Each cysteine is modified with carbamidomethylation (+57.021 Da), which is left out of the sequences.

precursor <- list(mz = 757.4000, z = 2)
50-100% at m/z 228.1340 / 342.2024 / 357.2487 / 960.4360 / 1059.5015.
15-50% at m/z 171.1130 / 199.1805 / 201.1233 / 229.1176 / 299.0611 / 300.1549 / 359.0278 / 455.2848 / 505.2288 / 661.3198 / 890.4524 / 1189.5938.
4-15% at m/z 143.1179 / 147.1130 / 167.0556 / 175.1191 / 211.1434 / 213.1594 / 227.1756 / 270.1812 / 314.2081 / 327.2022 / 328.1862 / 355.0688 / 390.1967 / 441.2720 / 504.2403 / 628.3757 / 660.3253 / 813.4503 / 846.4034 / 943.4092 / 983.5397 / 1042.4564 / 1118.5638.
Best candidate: LDILVNNAGVN(+0.98)NEK - 60%; LDILVNN(+0.98)AGVNNEK - 30%
Localization is not certain.
Source protein: 15-hydroxyprostaglandin dehydrogenase [NAD(+)] (HPGD, P15428)
Species: Homo sapiens
Measured neutral mass: 1512.785 Da
Peaks accounted for for the first candidate: b3 (342.2024), y9 (960.4360), internal-AGV (228.1340), y10 (1059.5015), b2 (229.1176), b4 (455.2848), internal-IL-CO (199.1805), a2 (201.1233), y6 (661.3198), y4 (505.2288), internal-IL (227.1756), y1 (147.1130), a3 (314.2081), y9-NH3 (943.4092), internal-DILV (441.2720), internal-LVN (327.2022), y8 (846.4034), y3 (390.1967), internal-LV (213.1594)

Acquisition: Source species: Homo sapiens. Erythroid cells differentiated in culture from cord blood; proteins digested, peptides separated into 4 SCX fractions, label-free LC-MS/MS on Q Exactive. Sample conditions: material: erythroid cells differentiated from umbilical cord blood; fraction: SCX fraction 2; method: label-free, Q Exactive. The protein sample was treated with trypsin for digestion. Precursor fragmentation: HCD.